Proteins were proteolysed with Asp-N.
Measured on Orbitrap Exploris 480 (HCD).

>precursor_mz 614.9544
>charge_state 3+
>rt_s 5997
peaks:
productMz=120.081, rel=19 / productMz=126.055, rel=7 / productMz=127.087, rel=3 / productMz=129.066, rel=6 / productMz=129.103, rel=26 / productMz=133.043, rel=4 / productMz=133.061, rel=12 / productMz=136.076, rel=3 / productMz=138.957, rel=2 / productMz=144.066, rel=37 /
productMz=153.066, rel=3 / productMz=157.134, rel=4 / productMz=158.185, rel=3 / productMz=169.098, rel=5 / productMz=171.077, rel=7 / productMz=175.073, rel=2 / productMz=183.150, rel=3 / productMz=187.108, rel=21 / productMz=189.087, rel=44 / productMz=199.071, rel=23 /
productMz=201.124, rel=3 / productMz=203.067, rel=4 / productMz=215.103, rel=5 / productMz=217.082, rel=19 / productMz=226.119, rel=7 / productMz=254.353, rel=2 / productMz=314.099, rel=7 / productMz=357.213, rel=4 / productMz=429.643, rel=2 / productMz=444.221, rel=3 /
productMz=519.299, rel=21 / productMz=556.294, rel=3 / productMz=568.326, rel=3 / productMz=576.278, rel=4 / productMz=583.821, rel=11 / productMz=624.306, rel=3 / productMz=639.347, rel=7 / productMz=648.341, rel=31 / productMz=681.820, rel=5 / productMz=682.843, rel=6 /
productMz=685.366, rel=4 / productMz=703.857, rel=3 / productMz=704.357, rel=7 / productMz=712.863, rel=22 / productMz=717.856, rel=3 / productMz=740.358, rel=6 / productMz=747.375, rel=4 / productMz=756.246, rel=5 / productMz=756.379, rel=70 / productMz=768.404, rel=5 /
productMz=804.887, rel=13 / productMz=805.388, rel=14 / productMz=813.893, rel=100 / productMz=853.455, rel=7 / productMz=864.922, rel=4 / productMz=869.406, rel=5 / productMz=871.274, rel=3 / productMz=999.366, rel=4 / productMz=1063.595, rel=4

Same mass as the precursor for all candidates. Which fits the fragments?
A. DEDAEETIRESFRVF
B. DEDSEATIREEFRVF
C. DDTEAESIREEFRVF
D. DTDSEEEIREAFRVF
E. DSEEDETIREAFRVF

D, i.e. DTDSEEEIREAFRVF. b and y ions that find a matching peak: 1 for A, 1 for B, 2 for C, 9 for D and 5 for E.

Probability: 99%
Explained peaks: 120.081 Imm-F, 175.073 int DS-CO, 189.087 a2, 199.071 b2-H2O, 203.067 int DS, 217.082 b2, 314.099 b3-H2O, 519.299 y8++, 568.326 y4, 583.821 y9++, 648.341 y10++, 703.857 y11-H2O++, 704.357 y11-NH3++, 712.863 y11++, 747.375 y12-H2O++, 756.379 y12++, 768.404 y6, 804.887 y13-H2O++, 805.388 y13-H2O++ 13C, 813.893 y13++